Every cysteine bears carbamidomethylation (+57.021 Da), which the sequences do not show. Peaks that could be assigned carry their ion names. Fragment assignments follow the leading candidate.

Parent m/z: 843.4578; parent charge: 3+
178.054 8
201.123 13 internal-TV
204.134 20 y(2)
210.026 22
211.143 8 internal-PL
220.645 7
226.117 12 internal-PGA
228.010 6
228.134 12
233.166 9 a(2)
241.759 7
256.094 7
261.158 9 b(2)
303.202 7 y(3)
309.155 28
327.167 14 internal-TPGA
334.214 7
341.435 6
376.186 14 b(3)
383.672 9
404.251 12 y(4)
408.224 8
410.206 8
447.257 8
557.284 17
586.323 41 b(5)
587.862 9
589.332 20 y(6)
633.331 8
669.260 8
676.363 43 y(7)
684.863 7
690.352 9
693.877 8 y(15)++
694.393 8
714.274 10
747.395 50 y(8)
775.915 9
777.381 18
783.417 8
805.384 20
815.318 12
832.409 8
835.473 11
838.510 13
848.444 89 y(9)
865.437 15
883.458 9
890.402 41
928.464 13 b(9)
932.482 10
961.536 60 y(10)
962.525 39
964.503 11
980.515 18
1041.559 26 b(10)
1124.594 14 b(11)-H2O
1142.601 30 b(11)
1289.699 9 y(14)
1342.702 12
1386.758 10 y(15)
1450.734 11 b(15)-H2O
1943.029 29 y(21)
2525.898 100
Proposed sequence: FLDPLPTSGITPGATVLTASGQTVGK (0.99)
PTMs: none
Formula: C113H186N28O37
Calculated mass: 2527.3534 Da
Mass error: -0.7 ppm
Share of listed intensity explained: 50%
Cleavages seen: 15 of 25
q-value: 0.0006
Order not shown by the fragments: F1-L2, P4-L5, P6-G9, G13-V16, G21-Q22, G25-K26

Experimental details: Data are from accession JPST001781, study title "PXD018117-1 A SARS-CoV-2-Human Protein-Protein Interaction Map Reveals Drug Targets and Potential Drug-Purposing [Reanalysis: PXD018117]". The proteins underwent trypsin digestion. Acquisition instrument: Q Exactive Plus.